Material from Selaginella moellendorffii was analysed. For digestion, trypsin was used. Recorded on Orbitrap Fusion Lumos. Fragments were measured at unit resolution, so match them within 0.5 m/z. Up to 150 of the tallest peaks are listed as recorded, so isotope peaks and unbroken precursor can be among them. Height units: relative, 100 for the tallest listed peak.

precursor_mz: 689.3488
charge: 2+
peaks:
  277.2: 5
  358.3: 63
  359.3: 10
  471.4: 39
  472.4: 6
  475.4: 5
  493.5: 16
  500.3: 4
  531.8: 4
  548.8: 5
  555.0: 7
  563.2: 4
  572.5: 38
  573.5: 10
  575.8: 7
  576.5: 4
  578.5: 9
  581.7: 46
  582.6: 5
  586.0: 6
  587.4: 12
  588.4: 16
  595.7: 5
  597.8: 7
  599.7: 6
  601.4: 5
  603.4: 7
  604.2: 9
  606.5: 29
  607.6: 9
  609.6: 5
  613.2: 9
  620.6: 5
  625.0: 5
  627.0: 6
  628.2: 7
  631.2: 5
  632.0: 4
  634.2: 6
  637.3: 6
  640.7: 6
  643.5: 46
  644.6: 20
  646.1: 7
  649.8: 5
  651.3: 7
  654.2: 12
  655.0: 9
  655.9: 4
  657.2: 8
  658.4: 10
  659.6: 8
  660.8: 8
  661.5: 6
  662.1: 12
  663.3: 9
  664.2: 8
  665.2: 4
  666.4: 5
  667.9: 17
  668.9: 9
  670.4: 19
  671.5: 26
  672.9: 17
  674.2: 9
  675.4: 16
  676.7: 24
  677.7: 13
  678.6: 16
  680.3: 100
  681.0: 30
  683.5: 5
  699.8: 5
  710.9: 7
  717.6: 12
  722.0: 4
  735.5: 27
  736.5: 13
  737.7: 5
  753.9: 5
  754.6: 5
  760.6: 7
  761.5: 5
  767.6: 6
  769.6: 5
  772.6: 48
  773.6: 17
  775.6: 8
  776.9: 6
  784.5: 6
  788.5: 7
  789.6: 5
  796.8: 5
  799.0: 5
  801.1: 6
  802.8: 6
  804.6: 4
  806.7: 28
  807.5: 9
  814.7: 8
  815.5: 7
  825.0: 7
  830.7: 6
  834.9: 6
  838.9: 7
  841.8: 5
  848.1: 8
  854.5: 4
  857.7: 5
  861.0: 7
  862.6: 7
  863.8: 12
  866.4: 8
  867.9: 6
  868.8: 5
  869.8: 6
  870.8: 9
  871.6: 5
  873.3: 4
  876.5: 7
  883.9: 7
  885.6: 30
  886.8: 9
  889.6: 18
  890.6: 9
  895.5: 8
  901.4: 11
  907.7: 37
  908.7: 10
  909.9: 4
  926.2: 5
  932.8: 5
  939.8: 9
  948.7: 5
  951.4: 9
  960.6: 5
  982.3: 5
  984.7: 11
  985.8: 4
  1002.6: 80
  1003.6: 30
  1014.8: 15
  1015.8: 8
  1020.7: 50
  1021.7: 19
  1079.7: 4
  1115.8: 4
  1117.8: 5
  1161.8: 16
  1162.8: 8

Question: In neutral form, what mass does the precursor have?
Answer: From (m/z − 1.00728) × 2 we get 1376.683 Da.

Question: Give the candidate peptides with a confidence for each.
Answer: SEFELEATLPGGK (99%)

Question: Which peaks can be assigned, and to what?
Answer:
| m/z | ion |
|---|---|
| 680.3 | precursor-18^2 |
| 1002.6 | b9-18 |
| 358.3 | y4 |
| 1020.7 | b9 |
| 772.6 | y8 |
| 643.5 | y7 |
| 581.7 | y11^2 |
| 471.4 | y5 |
| 572.5 | y6 |
| 907.7 | b8 |
| 885.6 | y9 |
| 1003.6 | b9-18 M+1 |
| 606.5 | b5 |
| 806.7 | b7 |
| 735.5 | b6 |
| 644.6 | y7 M+1 |
| 1021.7 | b9 M+1 |
| 889.6 | b8-18 |
| 773.6 | y8 M+1 |
| 1161.8 | y11 |
| 588.4 | b5-18 |
| 493.5 | b4 |
| 1014.8 | y10 |
| 736.5 | b6 M+1 |
| 717.6 | b6-18 |
| 359.3 | y4 M+1 |
| 573.5 | y6 M+1 |
| 908.7 | b8 M+1 |
| 886.8 | y9 M+1 |
| 807.5 | b7 M+1 |
| 607.6 | b5 M+1 |
| 578.5 | a5 |
| 890.6 | b8-18 M+1 |
| 1162.8 | y11 M+1 |
| 1015.8 | y10 M+1 |
| 788.5 | b7-18 |
| 472.4 | y5 M+1 |
| 754.6 | y8-18 |
| 475.4 | b4-18 |
| 789.6 | b7-18 M+1 |

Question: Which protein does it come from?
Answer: PCI domain-containing protein (SELMODRAFT_166175, D8QWN8), residues 354 to 366 (not unique: other genes encoding it, 1).

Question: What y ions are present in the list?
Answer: y4, y5, y6, y7, y8, y9, y10 and y11.